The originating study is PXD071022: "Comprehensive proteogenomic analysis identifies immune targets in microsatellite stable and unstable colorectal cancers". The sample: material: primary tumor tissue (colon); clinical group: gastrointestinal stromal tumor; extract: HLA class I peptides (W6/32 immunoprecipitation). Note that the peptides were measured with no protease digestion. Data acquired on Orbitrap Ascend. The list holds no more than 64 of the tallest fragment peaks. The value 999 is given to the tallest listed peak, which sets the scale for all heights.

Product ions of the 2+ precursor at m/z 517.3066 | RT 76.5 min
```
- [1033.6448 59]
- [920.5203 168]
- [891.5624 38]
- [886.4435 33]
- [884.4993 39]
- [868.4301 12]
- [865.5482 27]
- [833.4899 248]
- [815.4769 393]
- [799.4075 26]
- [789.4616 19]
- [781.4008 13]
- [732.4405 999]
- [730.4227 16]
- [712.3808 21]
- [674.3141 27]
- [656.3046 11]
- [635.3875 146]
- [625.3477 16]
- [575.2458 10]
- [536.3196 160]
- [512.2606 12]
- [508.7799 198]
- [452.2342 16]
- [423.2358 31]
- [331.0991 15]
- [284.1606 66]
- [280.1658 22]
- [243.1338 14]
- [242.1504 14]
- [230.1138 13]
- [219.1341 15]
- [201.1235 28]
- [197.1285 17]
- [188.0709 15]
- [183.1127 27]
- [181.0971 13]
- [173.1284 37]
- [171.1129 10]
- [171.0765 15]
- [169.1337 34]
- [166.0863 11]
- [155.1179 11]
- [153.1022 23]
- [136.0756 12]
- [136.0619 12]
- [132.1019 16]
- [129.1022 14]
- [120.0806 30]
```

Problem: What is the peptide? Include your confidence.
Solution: {"ISTPVIRTF": "99%"}

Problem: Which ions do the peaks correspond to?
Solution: y6+ at 732.4405, y7-H2O+ at 815.4769, y7+ at 833.4899, y8+ at 920.5203, y4+ at 536.3196, y5+ at 635.3875, b3-H2O+ at 284.1606, a2+ at 173.1284, internal PV-CO at 169.1337, y3+ at 423.2358, immonium F at 120.0806, b2+ at 201.1235, b2-H2O+ at 183.1127, internal PV at 197.1285, y1+ at 166.0863